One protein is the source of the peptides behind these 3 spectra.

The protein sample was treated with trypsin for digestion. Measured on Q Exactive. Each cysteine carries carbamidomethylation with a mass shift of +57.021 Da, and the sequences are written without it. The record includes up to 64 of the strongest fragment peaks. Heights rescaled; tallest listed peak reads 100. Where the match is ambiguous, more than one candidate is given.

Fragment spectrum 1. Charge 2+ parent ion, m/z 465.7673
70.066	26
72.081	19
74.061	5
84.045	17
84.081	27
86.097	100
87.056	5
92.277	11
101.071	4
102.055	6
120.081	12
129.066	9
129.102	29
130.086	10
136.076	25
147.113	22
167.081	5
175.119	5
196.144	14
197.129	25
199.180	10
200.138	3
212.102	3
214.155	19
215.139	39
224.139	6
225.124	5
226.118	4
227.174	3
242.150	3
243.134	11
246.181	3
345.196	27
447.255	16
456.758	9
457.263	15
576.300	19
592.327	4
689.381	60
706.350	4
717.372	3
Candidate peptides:
1) QILEGGSVK (99%)
Fragment matches:
70.066	26	?
72.081	19	immonium V
74.061	5	?
84.045	17	immonium E-H2O
84.081	27	immonium K-NH3
86.097	100	immonium L/I
87.056	5	?
92.277	11	?
101.071	4	a1
102.055	6	immonium E
120.081	12	?
129.066	9	?
129.102	29	y1-H2O
130.086	10	y1-NH3
136.076	25	?
147.113	22	y1
167.081	5	?
175.119	5	?
196.144	14	?
197.129	25	?
199.180	10	internal IL-CO
200.138	3	?
212.102	3	?
214.155	19	a2
215.139	39	internal LE-CO
224.139	6	b2-H2O
225.124	5	b2-NH3
226.118	4	?
227.174	3	internal IL
242.150	3	b2
243.134	11	internal LE
246.181	3	y2
345.196	27	y7++
447.255	16	y5
456.758	9	p-H2O++
457.263	15	?
576.300	19	y6
592.327	4	?
689.381	60	y7
706.350	4	?
717.372	3	?

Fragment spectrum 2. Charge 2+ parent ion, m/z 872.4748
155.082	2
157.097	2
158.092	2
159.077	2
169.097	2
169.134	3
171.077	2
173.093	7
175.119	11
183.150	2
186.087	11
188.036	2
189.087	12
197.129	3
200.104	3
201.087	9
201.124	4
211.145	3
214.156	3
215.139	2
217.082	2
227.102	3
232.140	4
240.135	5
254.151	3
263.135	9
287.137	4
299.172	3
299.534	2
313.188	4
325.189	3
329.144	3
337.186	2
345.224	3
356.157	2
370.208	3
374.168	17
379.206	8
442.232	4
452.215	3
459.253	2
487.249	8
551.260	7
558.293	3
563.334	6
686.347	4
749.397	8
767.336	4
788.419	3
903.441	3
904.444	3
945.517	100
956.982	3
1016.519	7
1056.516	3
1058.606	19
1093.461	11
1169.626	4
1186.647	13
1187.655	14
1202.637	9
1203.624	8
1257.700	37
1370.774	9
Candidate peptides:
1) STGQIAQIPVGEAFLGR (99%)
Fragment matches:
155.082	2	?
157.097	2	internal VG
158.092	2	y1-NH3
159.077	2	internal TG
169.097	2	?
169.134	3	internal PV-CO
171.077	2	b2-H2O
173.093	7	internal EA-CO
175.119	11	y1
183.150	2	internal IP-CO
186.087	11	internal GQ
188.036	2	?
189.087	12	b2
197.129	3	internal PV
200.104	3	internal AQ
201.087	9	internal EA
201.124	4	?
211.145	3	internal IP
214.156	3	?
215.139	2	?
217.082	2	?
227.102	3	?
232.140	4	y2
240.135	5	?
254.151	3	internal PVG
263.135	9	?
287.137	4	internal TGQ
299.172	3	internal GQI
299.534	2	?
313.188	4	internal QIA
325.189	3	?
329.144	3	?
337.186	2	?
345.224	3	y3
356.157	2	b4-H2O
370.208	3	internal GQIA
374.168	17	b4
379.206	8	?
442.232	4	?
452.215	3	?
459.253	2	a5
487.249	8	b5
551.260	7	?
558.293	3	b6
563.334	6	y5
686.347	4	b7
749.397	8	y7
767.336	4	?
788.419	3	?
903.441	3	?
904.444	3	?
945.517	100	y9
956.982	3	?
1016.519	7	?
1056.516	3	?
1058.606	19	y10
1093.461	11	?
1169.626	4	y11-NH3
1186.647	13	y11
1187.655	14	y11 isotope
1202.637	9	?
1203.624	8	?
1257.700	37	y12
1370.774	9	y13

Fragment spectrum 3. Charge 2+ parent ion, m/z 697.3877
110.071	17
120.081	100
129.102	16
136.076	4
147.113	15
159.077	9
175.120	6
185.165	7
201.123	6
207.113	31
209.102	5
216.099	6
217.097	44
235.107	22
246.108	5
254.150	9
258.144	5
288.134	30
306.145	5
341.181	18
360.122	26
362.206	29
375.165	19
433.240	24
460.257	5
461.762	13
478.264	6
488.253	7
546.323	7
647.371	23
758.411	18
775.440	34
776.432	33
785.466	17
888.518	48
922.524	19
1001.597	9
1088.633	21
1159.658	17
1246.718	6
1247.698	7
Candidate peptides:
1) FSASLIQTLASQK (99%)
Fragment matches:
110.071	17	?
120.081	100	immonium F
129.102	16	y1-H2O
136.076	4	?
147.113	15	y1
159.077	9	internal SA
175.120	6	?
185.165	7	?
201.123	6	internal SL
207.113	31	a2
209.102	5	?
216.099	6	internal SQ
217.097	44	b2-H2O
235.107	22	b2
246.108	5	internal SAS
254.150	9	?
258.144	5	y2-NH3
288.134	30	b3-H2O
306.145	5	b3
341.181	18	?
360.122	26	?
362.206	29	y3
375.165	19	b4-H2O
433.240	24	y4
460.257	5	?
461.762	13	?
478.264	6	?
488.253	7	b5-H2O
546.323	7	y5
647.371	23	y6
758.411	18	y7-NH3
775.440	34	y7
776.432	33	?
785.466	17	?
888.518	48	y8
922.524	19	?
1001.597	9	y9
1088.633	21	y10
1159.658	17	y11
1246.718	6	?
1247.698	7	?

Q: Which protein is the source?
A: ATP synthase subunit alpha, chloroplastic (atpA, A0T0P4, Thalassiosira pseudonana).

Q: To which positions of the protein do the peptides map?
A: QILEGGSVK (82-90), STGQIAQIPVGEAFLGR (91-107), FSASLIQTLASQK (457-469).

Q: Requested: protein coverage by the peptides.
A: A total of 39 of 503 residues (8%).